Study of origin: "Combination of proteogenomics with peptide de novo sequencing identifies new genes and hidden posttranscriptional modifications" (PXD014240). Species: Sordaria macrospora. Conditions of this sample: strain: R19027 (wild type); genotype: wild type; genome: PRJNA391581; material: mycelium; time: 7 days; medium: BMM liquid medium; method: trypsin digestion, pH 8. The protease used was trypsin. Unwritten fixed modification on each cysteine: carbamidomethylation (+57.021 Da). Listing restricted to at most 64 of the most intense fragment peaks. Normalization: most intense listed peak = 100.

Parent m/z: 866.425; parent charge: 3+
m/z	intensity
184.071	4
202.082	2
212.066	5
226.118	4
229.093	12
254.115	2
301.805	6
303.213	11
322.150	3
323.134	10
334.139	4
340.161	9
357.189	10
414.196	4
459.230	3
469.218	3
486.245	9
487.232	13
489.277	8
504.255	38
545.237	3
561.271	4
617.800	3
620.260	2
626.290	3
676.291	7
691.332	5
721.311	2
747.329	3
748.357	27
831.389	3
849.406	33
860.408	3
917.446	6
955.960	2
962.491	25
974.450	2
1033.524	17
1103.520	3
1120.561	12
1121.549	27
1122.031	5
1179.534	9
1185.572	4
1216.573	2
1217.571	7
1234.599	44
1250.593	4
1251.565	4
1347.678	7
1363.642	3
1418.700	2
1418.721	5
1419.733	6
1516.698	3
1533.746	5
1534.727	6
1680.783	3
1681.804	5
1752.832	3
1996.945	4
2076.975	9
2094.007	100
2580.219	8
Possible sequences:
1. NNKFPSSAAFDAINSALTGSDADRK [0.99]
Modifications: none
Monoisotopic mass: 2596.2518 Da
Explained intensity: 76%
Bond coverage: 17 of 24
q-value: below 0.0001
Protein: SCP2 domain-containing protein (SMACR_06565, A0A8S8ZZZ9)
Position in protein: 5-29
Measured neutral mass: 2596.253 Da
Order taken from the database: S6-A9, S20-D21, A22-D23, R24-K25
Matched peaks:
184.071	4	internal-NS-H2O
202.082	2	internal-NS
212.066	5	b2-NH3
226.118	4	unassigned
229.093	12	b2
254.115	2	unassigned
301.805	6	unassigned
303.213	11	y2
322.150	3	unassigned
323.134	10	unassigned
334.139	4	internal-AFD
340.161	9	b3-NH3
357.189	10	b3
414.196	4	internal-DAIN
459.230	3	b9^2+
469.218	3	unassigned
486.245	9	b4-H2O
487.232	13	b4-NH3
489.277	8	y4
504.255	38	b4
545.237	3	unassigned
561.271	4	unassigned
617.800	3	y12^2+
620.260	2	unassigned
626.290	3	unassigned
676.291	7	unassigned
691.332	5	y6
721.311	2	unassigned
747.329	3	unassigned
748.357	27	y7
831.389	3	y8-H2O
849.406	33	y8
860.408	3	unassigned
917.446	6	b9
955.960	2	unassigned
962.491	25	y9
974.450	2	unassigned
1033.524	17	y10
1103.520	3	unassigned
1120.561	12	y11
1121.549	27	unassigned
1122.031	5	unassigned
1179.534	9	b11
1185.572	4	unassigned
1216.573	2	unassigned
1217.571	7	y12-NH3
1234.599	44	y12
1250.593	4	unassigned
1251.565	4	unassigned
1347.678	7	y13
1363.642	3	unassigned
1418.700	2	unassigned
1418.721	5	y14
1419.733	6	y14 13C
1516.698	3	unassigned
1533.746	5	y15
1534.727	6	unassigned
1680.783	3	unassigned
1681.804	5	unassigned
1752.832	3	unassigned
1996.945	4	y20
2076.975	9	y21-NH3
2094.007	100	y21
2580.219	8	unassigned